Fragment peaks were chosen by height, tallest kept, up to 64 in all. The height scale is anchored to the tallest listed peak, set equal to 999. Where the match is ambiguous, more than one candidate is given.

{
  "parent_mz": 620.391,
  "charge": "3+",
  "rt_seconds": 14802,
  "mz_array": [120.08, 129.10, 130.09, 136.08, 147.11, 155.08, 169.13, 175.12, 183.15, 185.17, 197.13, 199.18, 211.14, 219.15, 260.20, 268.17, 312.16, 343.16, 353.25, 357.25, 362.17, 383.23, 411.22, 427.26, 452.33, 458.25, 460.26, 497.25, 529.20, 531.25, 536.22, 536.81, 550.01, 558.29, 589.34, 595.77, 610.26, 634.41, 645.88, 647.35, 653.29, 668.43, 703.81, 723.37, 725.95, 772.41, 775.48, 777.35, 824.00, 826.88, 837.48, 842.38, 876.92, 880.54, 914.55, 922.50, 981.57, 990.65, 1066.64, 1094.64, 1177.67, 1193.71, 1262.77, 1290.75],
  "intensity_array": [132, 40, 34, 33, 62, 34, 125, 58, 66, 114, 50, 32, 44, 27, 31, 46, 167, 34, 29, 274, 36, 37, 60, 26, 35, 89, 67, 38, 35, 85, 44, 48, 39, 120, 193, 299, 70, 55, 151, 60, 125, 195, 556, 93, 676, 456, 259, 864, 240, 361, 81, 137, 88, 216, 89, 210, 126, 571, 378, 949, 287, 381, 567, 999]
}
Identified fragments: immonium F 120.08, y(1)-H2O 129.10, y(1)-NH3 130.09, y(1) 147.11, a(2) 185.17, y(2) 260.20, internal PVA 268.17, internal PVD 312.16, y(3) 357.25, internal DVF 362.17, internal VPVD 411.22, y(4)-H2O 452.33, internal PRPVAI 634.41, y(12)++ 668.43, y(13)++ 725.95, y(14)++ 775.48, y(15)++ 824.00, y(9) 990.65
Peptide call: LVPVDVFVPRPVAIPIK
Probability correct: 98%
Modifications: none
Calculated mass: 1858.1444 Da
Share of listed intensity explained: 25%
Bonds covered: 8 of 16
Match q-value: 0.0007
From protein: Alveolin domain containing intermediate filament IMC7 (BN1205_052950, B9PYT6)
Protein positions: 195-211
Species: Toxoplasma gondii
Precursor neutral mass: 1858.151 Da
Residues the ladder does not order: L1-V2, V6-V8, P9-I14

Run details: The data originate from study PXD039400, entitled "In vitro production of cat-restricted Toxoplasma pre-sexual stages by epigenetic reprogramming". Species listed for the study: Homo sapiens and Toxoplasma gondii RH. The sample: strain: RH AP2XII-1 mAID / AP2XI-2 mAID; material: infected human foreskin fibroblast cells; genotype: AP2XII-1 and AP2XI-2 conditional double knockdown (auxin-inducible degron); treatment: indole-3-acetic acid (AP2 depletion); time: 48 h; medium: DMEM with 10% fetal bovine serum. The protease used was trypsin. The mass spectrometer used for acquisition was Q Exactive HF.